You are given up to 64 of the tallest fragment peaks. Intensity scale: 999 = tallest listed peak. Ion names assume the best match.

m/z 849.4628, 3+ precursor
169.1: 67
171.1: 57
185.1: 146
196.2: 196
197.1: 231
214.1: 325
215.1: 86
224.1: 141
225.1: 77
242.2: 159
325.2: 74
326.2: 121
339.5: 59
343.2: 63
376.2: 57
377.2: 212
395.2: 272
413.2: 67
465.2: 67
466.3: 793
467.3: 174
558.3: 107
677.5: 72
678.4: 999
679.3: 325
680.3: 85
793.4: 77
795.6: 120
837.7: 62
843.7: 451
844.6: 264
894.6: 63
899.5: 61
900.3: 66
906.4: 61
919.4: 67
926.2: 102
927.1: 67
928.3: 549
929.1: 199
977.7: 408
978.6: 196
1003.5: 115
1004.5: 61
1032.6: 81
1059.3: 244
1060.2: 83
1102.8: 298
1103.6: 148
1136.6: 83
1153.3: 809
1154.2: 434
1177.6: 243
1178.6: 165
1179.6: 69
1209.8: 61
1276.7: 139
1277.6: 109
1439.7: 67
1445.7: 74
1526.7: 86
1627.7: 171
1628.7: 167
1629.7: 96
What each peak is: y1 +R[+10.0083] at 185.1, y3 +PI at 395.2, y4 +A at 466.3, y6 +PD at 678.4, y7 +D at 793.4, y8 +L at 906.4, y10 +TE at 1136.6, y13 +PLV at 1445.7, y16++ +SVR[+10.0083] at 899.5, y17++ +G at 928.3, y18++ +V at 977.7, y19++ +Y at 1059.3, y20++ +S at 1102.8, y21++ +T at 1153.3, y22++ +L at 1209.8, b2 +QL at 242.2, b3 +T at 343.2, y3-H2O at 377.2, b2-H2O at 224.1, b3-H2O at 325.2, b3-NH3 at 326.2, b4-NH3 at 413.2, b17-H2O++ at 926.2, a2 at 214.1, prec-H2O+++ at 843.7, y4 13C at 467.3, y6 13C at 679.3
Match: QLTSYVGSVR[+10.0083]PLVTELDPDAPIR[+10.0083], almost certain
Modifications: a heavy SILAC label on R10 and a heavy SILAC label on R23 | Calculated mass: 2545.3655 Da | Precursor mass error: +0.4 ppm | Explained intensity: 61% | Backbone bonds with an ion: 15 of 22 | From protein: Nuclear pore complex protein Nup107 (NUP107, P57740) | Neutral mass: 2545.367 Da

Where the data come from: Origin (species): Homo sapiens. Spectra were acquired on Orbitrap Fusion. Low-resolution MS/MS; allow 0.5 m/z on fragment masses.